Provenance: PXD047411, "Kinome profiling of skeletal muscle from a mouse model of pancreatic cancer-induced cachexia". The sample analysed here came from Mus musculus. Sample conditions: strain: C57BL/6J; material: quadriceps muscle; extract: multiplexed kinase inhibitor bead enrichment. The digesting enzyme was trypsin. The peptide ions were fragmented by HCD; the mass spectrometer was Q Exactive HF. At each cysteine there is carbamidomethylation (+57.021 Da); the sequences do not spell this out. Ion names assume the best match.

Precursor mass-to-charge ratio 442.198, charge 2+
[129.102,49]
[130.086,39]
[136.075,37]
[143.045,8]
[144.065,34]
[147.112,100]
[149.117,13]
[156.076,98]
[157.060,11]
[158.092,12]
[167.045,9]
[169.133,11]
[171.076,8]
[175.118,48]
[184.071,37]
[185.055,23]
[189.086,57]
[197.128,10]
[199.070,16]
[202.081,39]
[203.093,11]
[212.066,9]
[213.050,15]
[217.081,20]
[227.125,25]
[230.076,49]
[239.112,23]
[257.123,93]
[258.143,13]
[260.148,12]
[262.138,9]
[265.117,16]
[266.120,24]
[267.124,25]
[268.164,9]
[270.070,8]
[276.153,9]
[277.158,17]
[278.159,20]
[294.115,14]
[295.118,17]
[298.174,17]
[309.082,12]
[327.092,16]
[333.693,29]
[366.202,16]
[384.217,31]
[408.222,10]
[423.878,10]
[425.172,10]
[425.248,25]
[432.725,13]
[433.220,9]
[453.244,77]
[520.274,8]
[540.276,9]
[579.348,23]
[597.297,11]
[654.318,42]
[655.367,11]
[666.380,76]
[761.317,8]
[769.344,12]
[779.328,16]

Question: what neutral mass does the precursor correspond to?
With 1.00728 as the proton mass, (m/z − 1.00728) × 2 = 882.381 Da.

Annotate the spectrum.
156.076 [y1 +H] | 257.123 [y2 +T] | 453.244 [y4 +PV] | 227.125 [y4 2+] | 540.276 [y5 +S] | 597.297 [y6 +G] | 654.318 [y7 +G] | 769.344 [y8 +D] | 230.076 [b2 +ND] | 239.112 [y2-H2O] | 212.066 [b2-H2O] | 213.050 [b2-NH3] | 270.070 [b3-NH3] | 327.092 [b4-NH3] | 202.081 [a2] | 298.174 [int PVT]

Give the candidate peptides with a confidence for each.
NDGGSPVTH
Conf.: almost certain

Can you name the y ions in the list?
y1, y2, y4, y5, y6, y7 and y8.